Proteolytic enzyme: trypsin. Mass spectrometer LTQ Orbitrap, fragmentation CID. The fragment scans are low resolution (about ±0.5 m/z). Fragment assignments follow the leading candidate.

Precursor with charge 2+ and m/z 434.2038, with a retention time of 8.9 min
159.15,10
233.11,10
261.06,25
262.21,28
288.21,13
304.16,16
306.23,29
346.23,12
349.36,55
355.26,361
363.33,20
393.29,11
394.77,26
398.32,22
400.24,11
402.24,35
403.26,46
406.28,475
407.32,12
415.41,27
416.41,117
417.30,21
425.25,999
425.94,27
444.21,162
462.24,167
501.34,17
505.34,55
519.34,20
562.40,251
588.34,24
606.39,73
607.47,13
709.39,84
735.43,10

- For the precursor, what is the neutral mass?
  From (m/z − 1.00728) × 2 we get 866.393 Da.

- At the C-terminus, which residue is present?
  R = arginine.

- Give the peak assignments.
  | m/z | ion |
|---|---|
| 262.21 | y2 +SR |
| 349.36 | y3 +S |
| 406.28 | y4 +G |
| 505.34 | y5 +V |
| 562.40 | y6 +G |
| 709.39 | y7 +M(ox) |
| 355.26 | y7++ |
| 306.23 | b3 +GTM(ox) |
| 462.24 | b5 +GV |
| 519.34 | b6 +G |
| 606.39 | b7 +S |
| 288.21 | b3-H2O |
| 444.21 | b5-H2O |
| 501.34 | b6-H2O |
| 588.34 | b7-H2O |
| 425.25 | parent-H2O++ |
| 407.32 | y4 isotope |
| 607.47 | b7 isotope |

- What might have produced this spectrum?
  GTM(ox)GVGSSR
Confidence: confident

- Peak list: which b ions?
  b3, b5, b6 and b7.

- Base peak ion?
  m/z: 425.25 | Ion: parent-H2O++ | Description: the whole peptide after loss of water

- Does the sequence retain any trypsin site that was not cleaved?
  There are none.

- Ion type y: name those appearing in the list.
  y2, y3, y4, y5, y6 and y7.